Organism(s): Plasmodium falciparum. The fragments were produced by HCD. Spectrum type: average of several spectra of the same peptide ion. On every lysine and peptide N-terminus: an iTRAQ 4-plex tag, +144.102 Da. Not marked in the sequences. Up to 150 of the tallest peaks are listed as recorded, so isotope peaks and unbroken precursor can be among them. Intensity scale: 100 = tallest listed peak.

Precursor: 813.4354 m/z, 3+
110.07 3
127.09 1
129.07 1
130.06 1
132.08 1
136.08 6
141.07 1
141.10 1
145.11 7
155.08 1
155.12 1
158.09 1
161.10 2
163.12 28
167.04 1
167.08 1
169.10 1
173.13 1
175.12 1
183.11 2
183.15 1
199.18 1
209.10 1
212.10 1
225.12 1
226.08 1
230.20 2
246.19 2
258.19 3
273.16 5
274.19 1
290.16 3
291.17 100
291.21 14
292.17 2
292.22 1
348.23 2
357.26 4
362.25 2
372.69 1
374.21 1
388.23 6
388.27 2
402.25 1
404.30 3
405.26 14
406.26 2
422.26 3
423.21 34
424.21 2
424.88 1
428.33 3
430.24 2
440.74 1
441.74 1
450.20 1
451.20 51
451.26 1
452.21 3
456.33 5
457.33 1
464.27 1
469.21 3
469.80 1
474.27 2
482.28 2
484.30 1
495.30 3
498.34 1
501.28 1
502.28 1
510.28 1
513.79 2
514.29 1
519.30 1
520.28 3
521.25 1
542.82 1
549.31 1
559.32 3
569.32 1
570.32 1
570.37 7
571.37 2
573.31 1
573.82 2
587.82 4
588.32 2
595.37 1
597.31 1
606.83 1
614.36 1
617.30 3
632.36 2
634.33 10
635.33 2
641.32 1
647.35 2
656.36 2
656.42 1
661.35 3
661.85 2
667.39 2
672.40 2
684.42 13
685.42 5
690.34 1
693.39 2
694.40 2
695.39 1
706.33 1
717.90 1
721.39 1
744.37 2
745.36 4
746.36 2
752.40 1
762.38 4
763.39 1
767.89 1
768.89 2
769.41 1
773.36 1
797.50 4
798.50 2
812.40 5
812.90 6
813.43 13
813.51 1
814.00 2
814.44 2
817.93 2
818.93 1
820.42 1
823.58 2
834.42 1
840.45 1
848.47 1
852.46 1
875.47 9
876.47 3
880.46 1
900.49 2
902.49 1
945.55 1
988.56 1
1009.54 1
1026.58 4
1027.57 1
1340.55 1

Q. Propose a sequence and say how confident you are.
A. {"LVVNNLNDYFNILQNDNK": "near certain"}

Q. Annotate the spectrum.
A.
405.26 y2
291.21 y1
684.42 b5
813.43 precursor^3
634.33 y4
875.47 y6
570.37 b4
145.11 cleaved tag
388.23 y2-NH3
136.08 immonium Y
456.33 b3
685.42 b5+i
1026.58 b8
762.38 y5
357.26 b2
745.36 y5-NH3
797.50 b6
520.28 y3
258.19 b1
617.30 y4-NH3
876.47 y6+i
428.33 a3
571.37 b4+i
635.33 y4+i
667.39 b5-NH3
744.37 y5-H2O
798.50 b6+i
406.26 y2+i
746.36 y5-NH3+i
230.20 a1
292.22 y1+i
1009.54 b8-NH3
763.39 y5+i
1027.57 b8+i
656.42 a5
457.33 b3+i
988.56 y7
502.28 y3-H2O
274.19 y1-NH3
372.69 y5-H2O^2

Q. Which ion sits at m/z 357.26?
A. For m/z 357.26, the assignment is b2: the first 2 residues (LV), charge 1+.